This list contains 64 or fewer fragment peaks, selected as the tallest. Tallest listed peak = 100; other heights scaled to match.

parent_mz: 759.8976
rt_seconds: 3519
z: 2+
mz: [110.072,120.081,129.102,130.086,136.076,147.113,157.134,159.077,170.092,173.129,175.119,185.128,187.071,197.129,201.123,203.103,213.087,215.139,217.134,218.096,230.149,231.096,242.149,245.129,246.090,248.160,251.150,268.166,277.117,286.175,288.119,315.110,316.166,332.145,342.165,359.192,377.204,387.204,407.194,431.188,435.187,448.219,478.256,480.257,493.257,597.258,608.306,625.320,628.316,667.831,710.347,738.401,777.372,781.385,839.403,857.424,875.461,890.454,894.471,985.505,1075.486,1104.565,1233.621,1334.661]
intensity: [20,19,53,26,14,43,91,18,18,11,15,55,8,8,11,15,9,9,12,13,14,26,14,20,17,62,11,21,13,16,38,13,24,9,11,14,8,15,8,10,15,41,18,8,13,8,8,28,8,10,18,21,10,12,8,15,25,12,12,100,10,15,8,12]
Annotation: y1+ 147.113; y2+ 248.160; y3+ 377.204; y4+ 478.256; y5+ 625.320; y6+ 738.401; y7+ 875.461; y9+ 1104.565; y10+ 1233.621; y11+ 1334.661; y11++ 667.831; b2+ 185.128; b3+ 286.175; b7+ 781.385; b8+ 894.471; y1-H2O+ 129.102; y1-NH3+ 130.086; y2-H2O+ 230.149; y3-H2O+ 359.192; y8-H2O+ 985.505; y8-H2O++ 493.257; y10-H2O++ 608.306; b3-H2O+ 268.166; a2+ 157.134; internal-LT-H2O 197.129; internal-TE-CO 203.103; internal-TE-H2O 213.087; internal-LT 215.139; internal-TE 231.096; internal-HL 251.150; internal-TET 332.145; internal-TQHL 480.257; H immonium 110.072; F immonium 120.081
Sequence: ALTETQHLFTETK, 0.99
Mods: none | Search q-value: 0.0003

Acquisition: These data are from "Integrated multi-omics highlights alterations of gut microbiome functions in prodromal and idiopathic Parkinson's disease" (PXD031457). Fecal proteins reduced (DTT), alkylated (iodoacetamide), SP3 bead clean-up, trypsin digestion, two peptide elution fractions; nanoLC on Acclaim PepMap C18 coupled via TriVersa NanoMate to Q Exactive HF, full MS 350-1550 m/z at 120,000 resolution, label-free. Recorded for this sample: organism: human gut metagenome; material: feces. Digestion enzyme: trypsin. Acquisition instrument: Q Exactive HF.